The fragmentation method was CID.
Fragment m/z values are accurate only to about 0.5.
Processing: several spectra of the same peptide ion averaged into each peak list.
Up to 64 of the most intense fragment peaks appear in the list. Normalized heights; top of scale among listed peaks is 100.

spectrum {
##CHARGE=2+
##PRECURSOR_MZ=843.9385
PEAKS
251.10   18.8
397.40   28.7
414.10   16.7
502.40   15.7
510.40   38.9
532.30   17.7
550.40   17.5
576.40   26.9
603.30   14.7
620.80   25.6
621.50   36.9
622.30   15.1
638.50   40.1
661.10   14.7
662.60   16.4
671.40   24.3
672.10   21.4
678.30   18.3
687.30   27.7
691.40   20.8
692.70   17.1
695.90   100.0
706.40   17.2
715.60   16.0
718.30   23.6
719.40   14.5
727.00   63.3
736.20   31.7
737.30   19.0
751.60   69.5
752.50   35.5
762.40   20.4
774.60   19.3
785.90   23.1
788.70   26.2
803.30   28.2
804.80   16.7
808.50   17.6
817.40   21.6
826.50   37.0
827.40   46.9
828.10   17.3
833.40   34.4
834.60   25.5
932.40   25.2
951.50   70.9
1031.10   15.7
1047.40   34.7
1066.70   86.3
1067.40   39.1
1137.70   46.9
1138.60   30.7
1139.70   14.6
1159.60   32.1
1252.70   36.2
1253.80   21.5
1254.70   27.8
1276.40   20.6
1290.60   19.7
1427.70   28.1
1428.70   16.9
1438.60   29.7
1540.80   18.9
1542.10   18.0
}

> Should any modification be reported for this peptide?
No, none to report.

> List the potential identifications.
1. YAAEDADVTLQLHLK | 99%

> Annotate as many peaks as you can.
y9 at 1066.70, y8 at 951.50, y6 at 751.60, y13++ at 727.00, y10 at 1137.70, y5 at 638.50, y4 at 510.40, b6 or y5-NH3 at 621.50, y11 at 1252.70, y6 isotope at 752.50, b11-H2O at 1159.60, b7 at 736.20, y10 isotope at 1138.60, y3 at 397.40, b13 at 1427.70, b7-H2O at 718.30, b8-H2O at 817.40, y11 isotope at 1253.80, y12++ at 691.40, b12 at 1290.60, b7 isotope at 737.30, b14 at 1540.80, b5-H2O at 532.30, b5 at 550.40, b13 isotope at 1428.70, b6-H2O at 603.30

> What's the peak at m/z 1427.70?
The peak at m/z 1427.70 belongs to b13, i.e. the first 13 residues (YAAEDADVTLQLH), charge 1+.

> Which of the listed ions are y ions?
y3, y4, y5, y6, y8, y9, y10, y11, y12 and y13.

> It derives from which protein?
DNA polymerase I (polA, P00582), residues 497 to 511.